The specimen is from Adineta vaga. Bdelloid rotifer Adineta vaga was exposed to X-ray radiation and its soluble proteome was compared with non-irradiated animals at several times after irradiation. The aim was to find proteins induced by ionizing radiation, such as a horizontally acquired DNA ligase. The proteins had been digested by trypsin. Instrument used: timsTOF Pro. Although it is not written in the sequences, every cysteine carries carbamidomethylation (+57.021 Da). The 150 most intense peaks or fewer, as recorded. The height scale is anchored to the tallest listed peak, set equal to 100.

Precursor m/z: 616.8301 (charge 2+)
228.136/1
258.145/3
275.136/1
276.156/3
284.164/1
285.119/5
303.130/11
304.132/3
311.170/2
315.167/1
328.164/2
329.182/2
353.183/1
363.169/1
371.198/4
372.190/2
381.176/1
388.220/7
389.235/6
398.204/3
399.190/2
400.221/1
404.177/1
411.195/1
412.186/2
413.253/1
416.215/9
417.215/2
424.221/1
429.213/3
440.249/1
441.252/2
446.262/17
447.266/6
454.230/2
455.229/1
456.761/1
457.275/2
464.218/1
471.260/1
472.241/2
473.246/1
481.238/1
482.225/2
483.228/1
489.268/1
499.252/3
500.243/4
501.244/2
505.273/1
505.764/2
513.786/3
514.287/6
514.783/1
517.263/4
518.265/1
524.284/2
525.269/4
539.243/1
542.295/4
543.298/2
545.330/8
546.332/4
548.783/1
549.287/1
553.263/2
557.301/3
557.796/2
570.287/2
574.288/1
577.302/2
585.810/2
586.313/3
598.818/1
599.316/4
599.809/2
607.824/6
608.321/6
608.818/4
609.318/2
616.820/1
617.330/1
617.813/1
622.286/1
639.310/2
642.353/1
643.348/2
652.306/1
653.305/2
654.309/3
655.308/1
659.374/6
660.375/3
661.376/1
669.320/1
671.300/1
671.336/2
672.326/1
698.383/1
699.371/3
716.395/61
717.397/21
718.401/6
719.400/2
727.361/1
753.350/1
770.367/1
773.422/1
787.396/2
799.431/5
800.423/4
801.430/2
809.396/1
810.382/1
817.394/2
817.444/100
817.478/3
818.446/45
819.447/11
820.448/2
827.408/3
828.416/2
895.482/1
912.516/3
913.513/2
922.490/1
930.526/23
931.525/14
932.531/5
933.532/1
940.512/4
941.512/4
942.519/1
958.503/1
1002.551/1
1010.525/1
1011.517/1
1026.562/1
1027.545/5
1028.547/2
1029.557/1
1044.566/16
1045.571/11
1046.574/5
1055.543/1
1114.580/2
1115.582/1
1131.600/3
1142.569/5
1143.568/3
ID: TSNLTGNVAVEK
Confidence: high, 99%
Mods: none
Elemental formula: C51H89N15O20
Monoisotopic mass: 1231.6408 Da
Error: +3.9 ppm
Explained intensity: 76%
Cleavages seen: 9 of 11
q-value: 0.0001
Order not shown by the fragments: A9-V10, E11-K12
Annotated peaks:
  228.136 int NL
  258.145 y2-H2O
  275.136 a3
  276.156 y2
  285.119 b3-H2O
  303.130 b3
  304.132 b3 iso1
  311.170 int NLT-H2O
  315.167 int SNL
  329.182 int NLT
  372.190 int TGNV
  388.220 a4
  398.204 b4-H2O
  399.190 b4-NH3
  400.221 y8-H2O(2+)
  416.215 b4
  417.215 b4 iso1
  446.262 y4
  447.266 y4 iso1
  456.761 y9-H2O(2+)
  489.268 a5
  499.252 b5-H2O
  513.786 y10-H2O(2+)
  517.263 b5
  518.265 b5 iso1
  545.330 y5
  546.332 y5 iso1
  557.301 y11-H2O(2+)
  574.288 b6
  607.824 precursor-H2O(2+)
  608.321 precursor-NH3(2+)
  608.818 precursor-NH3(2+) iso1
  609.318 precursor-NH3(2+) iso2
  642.353 y6-NH3
  659.374 y6
  660.375 y6 iso1
  661.376 y6 iso2
  671.300 b7-NH3
  698.383 y7-H2O
  699.371 y7-NH3
  716.395 y7
  717.397 y7 iso1
  718.401 y7 iso2
  719.400 y7 iso3
  770.367 b8-NH3
  787.396 b8
  799.431 y8-H2O
  800.423 y8-NH3
  801.430 y8-NH3 iso1
  817.444 y8
  818.446 y8 iso1
  819.447 y8 iso2
  820.448 y8 iso3
  912.516 y9-H2O
  913.513 y9-H2O iso1
  930.526 y9
  931.525 y9 iso1
  932.531 y9 iso2
  933.532 y9 iso3
  1026.562 y10-H2O
  1027.545 y10-NH3
  1028.547 y10-NH3 iso1
  1029.557 y10-NH3 iso2
  1044.566 y10
  1045.571 y10 iso1
  1046.574 y10 iso2
  1114.580 y11-NH3
  1115.582 y11-NH3 iso1
  1131.600 y11